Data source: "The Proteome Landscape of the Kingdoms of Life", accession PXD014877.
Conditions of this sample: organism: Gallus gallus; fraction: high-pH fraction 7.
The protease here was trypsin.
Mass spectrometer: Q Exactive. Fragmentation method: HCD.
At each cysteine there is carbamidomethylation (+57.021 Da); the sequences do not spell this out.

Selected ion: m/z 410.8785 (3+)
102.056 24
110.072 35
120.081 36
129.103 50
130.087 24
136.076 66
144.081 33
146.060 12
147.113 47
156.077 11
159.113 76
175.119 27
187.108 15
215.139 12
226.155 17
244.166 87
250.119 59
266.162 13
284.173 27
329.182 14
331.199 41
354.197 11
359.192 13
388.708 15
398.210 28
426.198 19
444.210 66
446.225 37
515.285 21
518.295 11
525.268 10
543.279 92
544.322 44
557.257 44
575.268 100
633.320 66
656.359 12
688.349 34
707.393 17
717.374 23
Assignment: KAEDVLEDSPK - very high, 99%
Mods: none; Calculated mass: 1229.6139 Da; Intensity explained: 53%; Backbone bonds with an ion: 8 of 10; Source protein: Heparin binding growth factor (HDGF, A0A8V1AE27); Species: Gallus gallus; Precursor neutral mass: 1229.614 Da; Residues whose order the peaks leave open: K1-E3
Assignments: 102.056 immonium E; 129.103 y1-18; 130.087 y1-17; 147.113 y1; 226.155 y2-18; 244.166 y2; 329.182 b3; 331.199 y3; 426.198 b4-18; 444.210 b4; 446.225 y4; 515.285 a5; 525.268 b5-18; 543.279 b5; 557.257 y5-18; 575.268 y5; 656.359 b6; 688.349 y6